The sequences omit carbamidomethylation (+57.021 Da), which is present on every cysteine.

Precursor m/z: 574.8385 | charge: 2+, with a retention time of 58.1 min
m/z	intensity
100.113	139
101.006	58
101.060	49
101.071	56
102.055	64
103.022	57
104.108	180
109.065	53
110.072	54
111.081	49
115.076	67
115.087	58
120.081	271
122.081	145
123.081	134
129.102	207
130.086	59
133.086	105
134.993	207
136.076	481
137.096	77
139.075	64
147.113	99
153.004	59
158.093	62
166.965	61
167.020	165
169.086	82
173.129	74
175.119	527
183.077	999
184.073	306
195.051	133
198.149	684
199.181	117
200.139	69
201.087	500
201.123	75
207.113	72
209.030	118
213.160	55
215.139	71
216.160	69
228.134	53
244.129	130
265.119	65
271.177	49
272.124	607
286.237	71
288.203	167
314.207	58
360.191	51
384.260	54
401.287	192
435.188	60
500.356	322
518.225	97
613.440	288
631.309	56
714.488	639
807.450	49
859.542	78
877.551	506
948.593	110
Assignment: [+42.0106]-SAAYTLVLIR - 0.99
Modifications: acetylation on the N-terminus
Calculated monoisotopic mass: 1147.6601 Da
Matched intensity: 58%
Bonds covered: 8 of 9
Neutral mass: 1147.662 Da
Order not shown by the fragments: S1-A2
Marked peaks: b2-H2O (183.08); y6 (714.49); b3 (272.12); y1 (175.12); y7 (877.55); b2 (201.09); imm Y (136.08); y4 (500.36); y5 (613.44); y3 (401.29); y2 (288.20); a3 (244.13); y8 (948.59); b5-H2O (518.23); y7-H2O (859.54); internal-TL (215.14); internal-YT (265.12); a1 (102.06); y1-NH3 (158.09); b4 (435.19); internal-TLV (314.21); b6-H2O (631.31); internal-LV (213.16); y3-NH3 (384.26); y2-NH3 (271.18)

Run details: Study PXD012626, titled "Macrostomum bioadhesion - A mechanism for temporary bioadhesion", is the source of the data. Derived from Macrostomum lignano. Recorded for this sample: strain: DV1. Digestion enzyme: trypsin. The mass spectrometer used was Q Exactive, with HCD as the fragmentation method.